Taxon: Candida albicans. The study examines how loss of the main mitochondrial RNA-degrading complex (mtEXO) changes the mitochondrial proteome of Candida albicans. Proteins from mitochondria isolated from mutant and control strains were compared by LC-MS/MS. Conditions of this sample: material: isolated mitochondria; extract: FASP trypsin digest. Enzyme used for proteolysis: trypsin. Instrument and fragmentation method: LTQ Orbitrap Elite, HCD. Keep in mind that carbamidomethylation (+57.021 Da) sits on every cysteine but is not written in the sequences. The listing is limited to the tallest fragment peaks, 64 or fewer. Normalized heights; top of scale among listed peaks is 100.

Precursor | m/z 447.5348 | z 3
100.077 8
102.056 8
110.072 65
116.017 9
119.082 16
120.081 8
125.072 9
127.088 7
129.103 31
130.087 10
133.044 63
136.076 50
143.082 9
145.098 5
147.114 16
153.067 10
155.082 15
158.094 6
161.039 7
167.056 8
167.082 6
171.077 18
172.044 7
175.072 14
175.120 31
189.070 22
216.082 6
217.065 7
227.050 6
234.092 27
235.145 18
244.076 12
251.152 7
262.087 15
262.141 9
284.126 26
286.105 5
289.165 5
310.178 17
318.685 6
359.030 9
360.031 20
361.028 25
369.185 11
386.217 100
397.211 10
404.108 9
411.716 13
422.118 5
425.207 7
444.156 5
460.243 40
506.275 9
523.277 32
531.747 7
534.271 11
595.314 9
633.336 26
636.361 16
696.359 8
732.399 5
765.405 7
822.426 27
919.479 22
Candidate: CTCPGELHPNR (confidence 0.99)
Error: +4.8 ppm
Explained intensity: 57%
Cleavages seen: 9 of 10
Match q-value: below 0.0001
Taxon: Candida albicans
Measured neutral mass: 1339.583 Da
Assigned peaks:
* 175.120 = y1 +R
* 289.165 = y2 +N
* 386.217 = y3 +P
* 523.277 = y4 +H
* 262.141 = y4 2+
* 636.361 = y5 +L
* 318.685 = y5 2+
* 765.405 = y6 +E
* 822.426 = y7 +G
* 411.716 = y7 2+
* 919.479 = y8 +P
* 460.243 = y8 2+
* 262.087 = b2 +CT
* 422.118 = b3 +C
* 158.094 = y1-NH3
* 531.747 = y9-NH3 2+
* 244.076 = b2-H2O
* 404.108 = b3-H2O
* 133.044 = a1
* 234.092 = a2
* 127.088 = internal-PG-CO
* 155.082 = internal-PG
* 251.152 = internal-LH
* 284.126 = internal-PGE
* 397.211 = internal-PGEL
* 444.156 = internal-CPGE
* 534.271 = internal-PGELH
* 102.056 = imm E
* 110.072 = imm H